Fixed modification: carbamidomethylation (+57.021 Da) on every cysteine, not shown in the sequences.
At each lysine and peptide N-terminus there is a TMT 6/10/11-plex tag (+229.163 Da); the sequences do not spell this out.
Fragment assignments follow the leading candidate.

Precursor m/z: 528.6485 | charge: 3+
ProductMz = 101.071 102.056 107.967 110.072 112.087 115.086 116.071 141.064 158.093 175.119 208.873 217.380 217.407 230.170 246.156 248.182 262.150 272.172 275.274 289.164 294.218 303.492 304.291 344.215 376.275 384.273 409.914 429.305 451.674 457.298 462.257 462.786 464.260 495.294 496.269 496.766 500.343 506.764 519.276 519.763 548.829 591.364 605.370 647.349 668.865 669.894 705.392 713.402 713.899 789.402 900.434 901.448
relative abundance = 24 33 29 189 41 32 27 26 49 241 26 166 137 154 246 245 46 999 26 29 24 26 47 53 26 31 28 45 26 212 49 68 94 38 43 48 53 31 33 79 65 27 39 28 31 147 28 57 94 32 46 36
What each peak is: 175.12 [y1] | 246.16 [y2] | 789.40 [y7] | 294.22 [b1++] | 462.79 [b4++] | 548.83 [b6++] | 605.37 [b7++] | 669.89 [b8++] | 158.09 [y1-NH3] | 102.06 [immonium E] | 110.07 [immonium H] | 112.09 [immonium R-NH3] | 230.17 [intact tag]
Candidate peptides:
- KAHEATLEAR, confident, 99%
Modified residues: only the fixed ones
Elemental formula: C63[13C]8H120N18[15N]2O20
Intensity explained: 30%
Backbone bonds with an ion: 7 of 9
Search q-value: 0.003
Organism: Rattus norvegicus
Measured neutral mass: 1582.924 Da

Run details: Material from Rattus norvegicus was analysed. Conditions of this sample: material: adenohypophysis; multiplexed conditions: negative control and GnRH (gonadorelin) treated. Peptides were produced with trypsin as the protease. The instrument was Q Exactive HF, and the fragmentation method was HCD.